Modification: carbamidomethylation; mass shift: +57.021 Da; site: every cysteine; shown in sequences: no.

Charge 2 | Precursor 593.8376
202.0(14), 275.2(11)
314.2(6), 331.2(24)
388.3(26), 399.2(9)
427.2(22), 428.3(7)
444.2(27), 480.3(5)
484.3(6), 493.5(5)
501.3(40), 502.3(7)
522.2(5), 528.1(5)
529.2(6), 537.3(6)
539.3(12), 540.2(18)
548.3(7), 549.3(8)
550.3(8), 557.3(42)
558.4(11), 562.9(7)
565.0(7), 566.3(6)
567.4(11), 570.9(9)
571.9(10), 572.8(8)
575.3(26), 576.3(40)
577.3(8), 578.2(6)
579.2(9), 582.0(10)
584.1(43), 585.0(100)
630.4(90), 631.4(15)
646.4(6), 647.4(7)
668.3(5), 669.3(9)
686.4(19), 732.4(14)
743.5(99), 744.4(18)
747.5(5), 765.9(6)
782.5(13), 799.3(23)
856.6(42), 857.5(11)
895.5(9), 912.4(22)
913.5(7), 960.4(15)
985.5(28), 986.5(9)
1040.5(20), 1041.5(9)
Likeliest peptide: SNELLELIQK (prob. 0.99)
Mods: none
Theoretical neutral mass: 1185.6605 Da
Assigned peaks:
275.2	y(2)
388.3	y(3)
501.3	y(4)
630.4	y(5)
743.5	y(6)
856.6	y(7)
985.5	y(8)
493.5	y(8)++
550.3	y(9)++
202.0	b(2)
331.2	b(3)
444.2	b(4)
557.3	b(5)
686.4	b(6)
799.3	b(7)
912.4	b(8)
1040.5	b(9)
314.2	b(3)-NH3
427.2	b(4)-NH3
539.3	b(5)-H2O
540.2	b(5)-NH3
668.3	b(6)-H2O
669.3	b(6)-NH3
782.5	b(7)-NH3
895.5	b(8)-NH3
529.2	a(5)
585.0	precursor-H2O++
428.3	b(4)-NH3 isotope
502.3	y(4) isotope
558.4	b(5) isotope
631.4	y(5) isotope
744.4	y(6) isotope
857.5	y(7) isotope
913.5	b(8) isotope
986.5	y(8) isotope
1041.5	b(9) isotope

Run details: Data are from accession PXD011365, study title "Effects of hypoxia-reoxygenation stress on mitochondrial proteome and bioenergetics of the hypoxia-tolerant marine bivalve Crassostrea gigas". The sample is from Magallana gigas. Recorded for this sample: material: gill mitochondria; extract: phosphoprotein-enriched mitochondrial proteins. The digesting enzyme was trypsin. Fragment tolerance: 0.5 m/z.